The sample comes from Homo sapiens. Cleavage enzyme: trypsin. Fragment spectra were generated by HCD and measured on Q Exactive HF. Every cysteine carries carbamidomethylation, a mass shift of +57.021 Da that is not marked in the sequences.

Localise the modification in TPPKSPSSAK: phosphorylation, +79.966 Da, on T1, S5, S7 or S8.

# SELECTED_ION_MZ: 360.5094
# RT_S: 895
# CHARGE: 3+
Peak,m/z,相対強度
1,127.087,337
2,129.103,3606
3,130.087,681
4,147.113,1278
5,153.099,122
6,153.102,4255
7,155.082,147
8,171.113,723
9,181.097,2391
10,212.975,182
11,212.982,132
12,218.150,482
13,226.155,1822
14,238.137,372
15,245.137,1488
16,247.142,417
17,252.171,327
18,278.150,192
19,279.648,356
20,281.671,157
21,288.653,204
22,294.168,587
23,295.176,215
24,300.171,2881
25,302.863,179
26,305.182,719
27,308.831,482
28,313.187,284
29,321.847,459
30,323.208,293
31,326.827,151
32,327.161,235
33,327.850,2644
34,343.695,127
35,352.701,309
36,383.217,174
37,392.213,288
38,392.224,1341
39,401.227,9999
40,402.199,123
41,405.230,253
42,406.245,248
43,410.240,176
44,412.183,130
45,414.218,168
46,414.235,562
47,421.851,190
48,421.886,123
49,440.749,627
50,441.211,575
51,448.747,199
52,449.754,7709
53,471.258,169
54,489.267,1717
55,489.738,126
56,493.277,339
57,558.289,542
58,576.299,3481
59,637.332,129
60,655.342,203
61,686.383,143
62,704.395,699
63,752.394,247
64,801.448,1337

T1 accounts for y8(2+) at 401.227, y9(2+) at 449.754 and y6 at 576.299, which S5 cannot do. The modification must be on T1, not on S7, to fit y8(2+) at 401.227, y9(2+) at 449.754 and y6 at 576.299. It is T1, and not S8, that fits y8(2+) at 401.227, y9(2+) at 449.754 and y6 at 576.299. The position is T1, as in T(ph)PPKSPSSAK.

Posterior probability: 0.99
Fragment ions: 129.103: y1-H2O; 130.087: y1-NH3; 147.113: y1; 181.097: b2-H3PO4; 218.150: y2; 226.155: PK internal; 245.137: y5(2+); 247.142: b5-H3PO4(2+); 278.150: b3-H3PO4; 279.648: y6-H2O(2+); 288.653: y6(2+); 295.176: PKS-H2O internal; 300.171: y9(3+); 305.182: y3; 313.187: PKS internal; 323.208: PPK internal; 327.850: precursor-H3PO4(3+); 343.695: y7-H2O(2+); 352.701: y7(2+); 392.213: y4; 392.224: y8-H2O(2+); 401.227: y8(2+); 406.245: b4-H3PO4; 410.240: PPKS internal; 440.749: y9-H2O(2+); 449.754: y9(2+); 471.258: y5-H2O; 489.267: y5; 493.277: b5-H3PO4; 558.289: y6-H2O; 576.299: y6; 686.383: y7-H2O; 704.395: y7; 801.448: y8